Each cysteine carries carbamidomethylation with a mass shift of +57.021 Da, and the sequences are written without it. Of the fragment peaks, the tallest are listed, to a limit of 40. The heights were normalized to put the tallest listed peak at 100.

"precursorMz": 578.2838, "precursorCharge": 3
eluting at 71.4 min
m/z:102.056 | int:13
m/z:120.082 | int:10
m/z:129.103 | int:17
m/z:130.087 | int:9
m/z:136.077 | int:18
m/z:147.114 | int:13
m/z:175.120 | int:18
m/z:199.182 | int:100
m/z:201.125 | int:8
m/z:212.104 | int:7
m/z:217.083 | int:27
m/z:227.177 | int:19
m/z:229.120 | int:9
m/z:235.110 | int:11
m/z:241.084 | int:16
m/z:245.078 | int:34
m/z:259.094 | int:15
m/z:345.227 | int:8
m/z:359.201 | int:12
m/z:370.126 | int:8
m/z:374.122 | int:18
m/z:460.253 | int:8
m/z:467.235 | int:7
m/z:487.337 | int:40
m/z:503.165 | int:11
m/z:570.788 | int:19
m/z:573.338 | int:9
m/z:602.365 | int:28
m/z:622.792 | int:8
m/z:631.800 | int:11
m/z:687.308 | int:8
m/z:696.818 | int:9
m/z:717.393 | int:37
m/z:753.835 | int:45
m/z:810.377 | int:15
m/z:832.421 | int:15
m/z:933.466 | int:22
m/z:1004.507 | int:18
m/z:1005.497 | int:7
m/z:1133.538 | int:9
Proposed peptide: LLDEEEATDN(+0.98)DLRAK, firm, 99%
Modified residues: deamidation on N10
Chemical formula: C71H117N19O31
Calculated monoisotopic mass: 1731.8163 Da
Precursor error: +7.7 ppm
Explained intensity: 79%
Protein's organism: Homo sapiens
Neutral mass: 1731.830 Da
Order not shown by the fragments: D3-E4, L12-A14
Peak identities: 147.114 y1+; 487.337 y4+; 602.365 y5+; 717.393 y6+; 359.201 y6++; 832.421 y7+; 933.466 y8+; 467.235 y8++; 1004.507 y9+; 631.800 y11++; 753.835 y13++; 810.377 y14++; 227.177 b2+; 129.103 y1-H2O+; 130.087 y1-NH3+; 201.125 y2-NH3+; 622.792 y11-H2O++; 199.182 a2+; 217.083 int(TD); 229.120 int(LD); 241.084 int(EE-H2O); 245.078 int(DE); 259.094 int(EE); 374.122 int(DEE); 503.165 int(DEEE); 102.056 immonium E

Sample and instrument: The sample under study is from Homo sapiens. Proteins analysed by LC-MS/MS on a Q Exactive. Experimental condition: method: Q Exactive, LC-MS/MS. Proteins were subjected to digestion with trypsin. MS/MS fragmentation: HCD.